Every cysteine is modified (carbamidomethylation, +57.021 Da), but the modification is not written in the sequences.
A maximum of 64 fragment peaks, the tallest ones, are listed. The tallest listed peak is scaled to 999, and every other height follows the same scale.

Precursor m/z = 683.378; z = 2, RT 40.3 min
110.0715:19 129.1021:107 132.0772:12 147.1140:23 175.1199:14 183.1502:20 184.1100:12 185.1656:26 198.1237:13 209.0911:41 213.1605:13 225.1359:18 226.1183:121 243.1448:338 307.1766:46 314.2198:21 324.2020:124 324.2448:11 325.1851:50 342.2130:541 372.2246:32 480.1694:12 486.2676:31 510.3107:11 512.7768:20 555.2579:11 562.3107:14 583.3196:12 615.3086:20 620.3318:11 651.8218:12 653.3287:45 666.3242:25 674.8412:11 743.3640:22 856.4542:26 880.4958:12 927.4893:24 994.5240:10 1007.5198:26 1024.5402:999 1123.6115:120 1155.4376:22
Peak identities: 129.1021 [y1-H2O], 147.1140 [y1], 225.1359 [b2-H2O], 226.1183 [b2-NH3], 243.1448 [b2], 314.2198 [a3], 324.2020 [b3-H2O], 325.1851 [b3-NH3], 342.2130 [b3], 372.2246 [y3], 486.2676 [y4], 510.3107 [b5], 512.7768 [y9²⁺], 562.3107 [y10²⁺], 615.3086 [y5], 653.3287 [internal-PALQEN], 743.3640 [y6], 856.4542 [y7], 880.4958 [b8], 927.4893 [y8], 994.5240 [b9], 1007.5198 [y9-NH3], 1024.5402 [y9], 1123.6115 [y10]
Candidate: NKVPALQENPQK
Reliability: 99%
Other candidates: none found
Theoretical neutral mass: 1364.7412 Da; Share of listed intensity explained: 89%; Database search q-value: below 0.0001

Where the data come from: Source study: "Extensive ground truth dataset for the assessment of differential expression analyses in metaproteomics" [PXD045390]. Digestion protease: trypsin. Fragment spectra were generated by HCD and measured on Orbitrap Exploris 480.